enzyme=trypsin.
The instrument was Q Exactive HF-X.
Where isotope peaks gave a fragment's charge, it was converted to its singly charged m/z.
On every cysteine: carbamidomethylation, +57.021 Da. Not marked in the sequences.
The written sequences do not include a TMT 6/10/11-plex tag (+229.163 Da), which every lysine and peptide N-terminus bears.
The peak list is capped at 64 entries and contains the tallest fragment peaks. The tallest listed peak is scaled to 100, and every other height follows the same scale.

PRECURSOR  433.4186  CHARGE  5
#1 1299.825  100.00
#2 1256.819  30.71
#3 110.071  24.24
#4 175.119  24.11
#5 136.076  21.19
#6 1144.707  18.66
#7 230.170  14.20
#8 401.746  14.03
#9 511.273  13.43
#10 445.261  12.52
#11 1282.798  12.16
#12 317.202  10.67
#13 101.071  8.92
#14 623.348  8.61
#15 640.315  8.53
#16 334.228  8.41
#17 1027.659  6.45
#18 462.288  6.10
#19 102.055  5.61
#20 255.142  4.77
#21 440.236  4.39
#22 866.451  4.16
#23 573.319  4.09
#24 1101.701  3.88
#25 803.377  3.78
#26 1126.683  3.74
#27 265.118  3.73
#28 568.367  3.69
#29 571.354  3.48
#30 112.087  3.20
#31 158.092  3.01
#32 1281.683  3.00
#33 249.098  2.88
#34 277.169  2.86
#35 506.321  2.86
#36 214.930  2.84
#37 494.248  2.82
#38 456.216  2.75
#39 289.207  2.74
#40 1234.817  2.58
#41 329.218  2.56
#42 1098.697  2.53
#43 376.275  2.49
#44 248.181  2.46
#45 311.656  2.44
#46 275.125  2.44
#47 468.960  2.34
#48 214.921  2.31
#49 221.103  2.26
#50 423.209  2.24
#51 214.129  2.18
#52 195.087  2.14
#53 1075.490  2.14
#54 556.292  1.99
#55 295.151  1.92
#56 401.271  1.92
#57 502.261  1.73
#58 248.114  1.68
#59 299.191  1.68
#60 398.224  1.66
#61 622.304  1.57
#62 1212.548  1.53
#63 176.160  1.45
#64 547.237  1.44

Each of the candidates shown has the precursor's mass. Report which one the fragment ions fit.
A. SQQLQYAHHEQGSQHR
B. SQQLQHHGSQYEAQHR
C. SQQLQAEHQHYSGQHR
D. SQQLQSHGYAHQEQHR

Select B (SQQLQHHGSQYEAQHR).

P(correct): 99%
Assigned peaks: 101.071: immonium Q; 102.055: immonium E; 110.071: immonium H; 112.087: immonium R-NH3; 136.076: immonium Y; 158.092: y1-NH3; 175.119: y1; 230.170: intact tag; 289.207: a1; 295.151: y2-NH3; 311.656: y5-H2O^2; 317.202: b1; 423.209: y3-NH3; 440.236: y3; 445.261: b2; 494.248: y4-NH3; 511.273: y4; 556.292: b3-NH3; 573.319: b3; 622.304: y5-H2O; 640.315: y5; 803.377: y6; 1075.490: y9; 1212.548: y10